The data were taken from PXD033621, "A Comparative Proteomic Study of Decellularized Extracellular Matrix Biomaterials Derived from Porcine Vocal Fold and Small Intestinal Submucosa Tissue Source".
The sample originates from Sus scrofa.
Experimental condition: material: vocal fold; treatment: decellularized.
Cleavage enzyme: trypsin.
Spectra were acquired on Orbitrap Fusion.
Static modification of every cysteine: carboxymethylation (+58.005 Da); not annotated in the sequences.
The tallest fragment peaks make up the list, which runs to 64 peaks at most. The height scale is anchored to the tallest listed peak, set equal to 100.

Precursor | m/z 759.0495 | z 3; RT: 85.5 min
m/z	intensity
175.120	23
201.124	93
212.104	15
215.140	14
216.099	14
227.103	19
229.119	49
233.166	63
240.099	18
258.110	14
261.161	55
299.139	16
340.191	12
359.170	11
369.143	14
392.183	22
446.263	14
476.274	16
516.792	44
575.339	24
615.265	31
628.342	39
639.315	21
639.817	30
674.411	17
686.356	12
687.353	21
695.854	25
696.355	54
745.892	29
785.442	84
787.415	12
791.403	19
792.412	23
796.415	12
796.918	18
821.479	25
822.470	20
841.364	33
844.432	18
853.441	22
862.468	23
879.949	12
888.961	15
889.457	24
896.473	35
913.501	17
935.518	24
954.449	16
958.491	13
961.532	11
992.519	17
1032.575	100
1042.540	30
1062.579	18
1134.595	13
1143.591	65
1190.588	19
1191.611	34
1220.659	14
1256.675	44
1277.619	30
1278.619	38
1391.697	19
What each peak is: 476.274 = y4, 575.339 = y5, 674.411 = y6, 821.479 = y7, 935.518 = y8, 1032.575 = y9, 516.792 = y9++, 1220.659 = y11, 229.119 = b2, 615.265 = b5, 841.364 = b7, 954.449 = b8, 201.124 = a2, 340.191 = int. PEL, 359.170 = int. PNF, 686.356 = int. PNFVVE
Leading candidate: VEEQEPELTSTPNFVVEVTK (very high, 99%)
Modifications: none | Bond coverage: 11 of 19 | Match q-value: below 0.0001